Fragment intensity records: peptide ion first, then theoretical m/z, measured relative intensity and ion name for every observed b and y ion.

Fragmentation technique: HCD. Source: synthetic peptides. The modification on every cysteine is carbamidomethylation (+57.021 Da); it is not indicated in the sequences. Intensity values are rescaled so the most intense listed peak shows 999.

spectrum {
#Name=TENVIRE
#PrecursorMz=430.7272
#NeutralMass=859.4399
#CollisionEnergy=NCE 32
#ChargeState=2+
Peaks
759.400; 150 (y6),
630.357; 999 (y5),
516.314; 200 (y4),
417.246; 240 (y3),
345.140; 70 (b3),
304.162; 150 (y2),
231.098; 200 (b2)
}

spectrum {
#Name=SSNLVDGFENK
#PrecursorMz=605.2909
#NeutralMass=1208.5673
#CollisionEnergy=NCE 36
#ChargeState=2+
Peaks
1035.510; 90 (y9),
921.468; 180 (y8),
808.384; 779 (y7),
709.315; 999 (y6),
594.288; 739 (y5),
537.267; 140 (y4),
501.267; 30 (b5),
402.198; 320 (b4),
390.198; 280 (y3),
355.161; 130 (y6²⁺),
289.114; 789 (b3),
261.156; 859 (y2),
175.071; 260 (b2),
147.113; 150 (y1)
}

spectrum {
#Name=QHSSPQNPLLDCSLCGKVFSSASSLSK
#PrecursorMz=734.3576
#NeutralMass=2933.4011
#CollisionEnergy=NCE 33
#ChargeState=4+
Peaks
1357.678; 250 (y13),
1197.647; 333 (y12),
1078.540; 183 (y20²⁺),
1030.014; 200 (y19²⁺),
1012.531; 316 (y10),
989.480; 233 (b9),
973.471; 766 (y18²⁺),
916.930; 616 (y17²⁺),
913.463; 682 (y9),
869.388; 133 (b15²⁺),
863.400; 166 (b24³⁺),
859.416; 466 (y16²⁺),
805.379; 133 (b22³⁺),
779.343; 999 (b7),
766.394; 433 (y8),
679.362; 483 (y7),
665.300; 466 (b6),
592.330; 233 (y6),
537.242; 200 (b5),
521.293; 150 (y5),
440.189; 333 (b4),
438.702; 283 (b8²⁺),
434.261; 183 (y4),
390.175; 549 (b7²⁺),
347.229; 133 (y3),
333.154; 216 (b6²⁺),
266.125; 166 (b2),
234.145; 516 (y2),
147.113; 566 (y1)
}

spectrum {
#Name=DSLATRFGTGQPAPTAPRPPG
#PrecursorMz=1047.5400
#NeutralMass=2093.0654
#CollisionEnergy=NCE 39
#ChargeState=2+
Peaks
1450.744; 40 (y15),
1303.675; 110 (y14),
1302.644; 60 (b13),
1246.654; 20 (y13),
1145.606; 70 (y12),
1134.554; 110 (b11),
1088.585; 20 (y11),
1006.495; 40 (b10),
990.026; 230 (y20²⁺),
960.526; 310 (y10),
912.971; 80 (b18²⁺),
889.968; 20 (y18²⁺),
863.473; 40 (y9),
848.426; 20 (b8),
803.926; 20 (y16²⁺),
792.436; 180 (y8),
791.405; 30 (b7),
695.383; 20 (y7),
644.336; 80 (b6),
594.336; 80 (y6),
523.299; 230 (y5),
488.235; 40 (b5),
426.246; 30 (y4),
387.187; 100 (b4),
316.150; 150 (b3),
270.145; 999 (y3),
203.066; 80 (b2),
173.092; 400 (y2)
}

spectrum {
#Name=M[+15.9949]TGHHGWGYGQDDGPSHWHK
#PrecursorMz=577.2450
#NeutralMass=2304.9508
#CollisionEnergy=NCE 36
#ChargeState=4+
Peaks
1100.437; 100 (b10),
1078.470; 370 (y9),
880.352; 140 (b8),
848.416; 579 (y7),
835.361; 160 (y14²⁺),
791.395; 280 (y6),
742.321; 330 (y13²⁺),
720.312; 140 (y19³⁺),
694.342; 340 (y5),
637.251; 100 (b6),
632.279; 480 (y11²⁺),
614.751; 110 (b11²⁺),
607.310; 260 (y4),
550.722; 110 (b10²⁺),
539.739; 160 (y9²⁺),
522.211; 140 (b9²⁺),
470.251; 509 (y3),
443.171; 150 (b4),
424.712; 999 (y7²⁺),
396.201; 280 (y6²⁺),
284.172; 519 (y2),
249.090; 150 (b2),
147.113; 729 (y1)
}

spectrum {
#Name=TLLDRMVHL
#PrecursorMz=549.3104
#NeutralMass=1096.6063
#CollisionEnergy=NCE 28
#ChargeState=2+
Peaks
883.482; 519 (y7),
829.460; 999 (b7),
770.398; 160 (y6),
730.392; 130 (b6),
655.371; 120 (y5),
498.787; 50 (y8²⁺),
483.763; 729 (b8²⁺),
442.245; 90 (y7²⁺),
269.161; 480 (y2),
215.139; 180 (b2),
132.102; 140 (y1)
}

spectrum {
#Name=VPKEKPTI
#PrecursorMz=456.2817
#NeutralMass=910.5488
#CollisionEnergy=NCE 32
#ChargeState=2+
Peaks
812.488; 200 (y7),
715.435; 290 (y6),
587.340; 140 (y5),
458.297; 50 (y4),
406.747; 999 (y7²⁺),
390.734; 20 (b7²⁺),
358.221; 80 (y6²⁺),
330.202; 170 (y3),
233.150; 30 (y2),
197.128; 60 (b2),
132.102; 30 (y1)
}

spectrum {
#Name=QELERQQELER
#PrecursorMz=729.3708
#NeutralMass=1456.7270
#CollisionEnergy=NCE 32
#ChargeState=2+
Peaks
1283.623; 371 (b10),
1041.496; 227 (b8),
912.453; 82 (b7),
802.405; 196 (y6),
784.395; 144 (b6),
674.347; 103 (y5),
656.336; 113 (b5),
600.820; 649 (y9²⁺),
521.252; 82 (b8²⁺),
479.757; 433 (y7²⁺),
417.246; 330 (y3),
371.193; 72 (b3),
258.108; 206 (b2),
175.119; 999 (y1)
}

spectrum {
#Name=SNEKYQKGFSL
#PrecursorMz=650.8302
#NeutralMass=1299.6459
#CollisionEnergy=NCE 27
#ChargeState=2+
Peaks
1099.578; 220 (y9),
1082.526; 300 (b9),
970.536; 440 (y8),
935.458; 160 (b8),
878.437; 290 (b7),
842.441; 999 (y7),
750.342; 360 (b6),
679.377; 380 (y6),
622.283; 420 (b5),
607.314; 280 (y10²⁺),
585.283; 519 (b10²⁺),
551.319; 559 (y5),
550.293; 450 (y9²⁺),
541.767; 729 (b9²⁺),
485.771; 260 (y8²⁺),
468.233; 90 (b8²⁺),
459.220; 250 (b4),
439.722; 30 (b7²⁺),
423.224; 70 (y4),
366.202; 100 (y3),
331.125; 589 (b3),
219.134; 919 (y2),
202.082; 829 (b2),
132.102; 130 (y1)
}

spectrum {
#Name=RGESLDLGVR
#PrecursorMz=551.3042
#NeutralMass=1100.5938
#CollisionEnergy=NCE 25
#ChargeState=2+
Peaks
945.500; 40 (y9),
927.489; 60 (b9),
828.421; 50 (b8),
771.400; 20 (b7),
759.436; 30 (y7),
658.315; 779 (b6),
543.289; 190 (b5),
444.293; 999 (y4),
414.714; 10 (b8²⁺),
343.172; 50 (b3),
175.119; 130 (y1)
}

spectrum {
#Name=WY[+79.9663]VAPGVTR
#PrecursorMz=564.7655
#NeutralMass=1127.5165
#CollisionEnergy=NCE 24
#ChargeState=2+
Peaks
942.444; 270 (y8),
853.364; 60 (b7),
699.415; 849 (y7),
600.346; 450 (y6),
600.222; 430 (b4),
529.309; 999 (y5),
529.185; 320 (b3),
432.257; 70 (y4),
430.116; 609 (b2),
276.167; 70 (y2),
175.119; 80 (y1)
}